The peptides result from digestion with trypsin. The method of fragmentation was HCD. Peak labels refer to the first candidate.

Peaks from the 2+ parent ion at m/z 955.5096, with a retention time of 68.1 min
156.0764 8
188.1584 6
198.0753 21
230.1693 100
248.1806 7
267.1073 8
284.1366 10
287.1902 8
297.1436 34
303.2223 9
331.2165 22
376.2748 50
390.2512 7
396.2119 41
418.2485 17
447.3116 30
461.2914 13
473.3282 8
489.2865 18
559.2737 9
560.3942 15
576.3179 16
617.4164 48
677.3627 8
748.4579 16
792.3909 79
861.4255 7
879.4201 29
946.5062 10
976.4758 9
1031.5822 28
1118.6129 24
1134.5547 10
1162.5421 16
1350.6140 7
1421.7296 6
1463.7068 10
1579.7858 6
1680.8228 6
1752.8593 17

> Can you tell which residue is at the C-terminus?
Lysine, written K.

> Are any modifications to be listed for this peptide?
Yes, the following: a TMT 6/10/11-plex tag on the N-terminus and a TMT 6/10/11-plex tag on K14.

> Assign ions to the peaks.
y1 +K[TMT6plex] = 376.2748; y2 +A = 447.3116; y3 +L = 560.3942; y4 +G = 617.4164; y5 +M = 748.4579; y7 +PW = 1031.5822; y8 +S = 1118.6129; y11 +STD = 1421.7296; y13 +SA = 1579.7858; b1 +[TMT6plex]-T = 331.2165; b2 +S = 418.2485; b3 +A = 489.2865; b4 +S = 576.3179; b5 +T = 677.3627; b6 +D = 792.3909; b7 +S = 879.4201; b8 +P = 976.4758; b9 +W = 1162.5421; b11 +MG = 1350.6140; b12 +L = 1463.7068; a1 = 303.2223; a2 = 390.2512; a3 = 461.2914; a9 = 1134.5547; precursor-H2O(2+) = 946.5062; internal PW = 284.1366; intact tag = 230.1693

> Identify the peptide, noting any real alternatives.
[TMT6plex]-TSASTDSPWMGLAK[TMT6plex]
Est. probability: 99%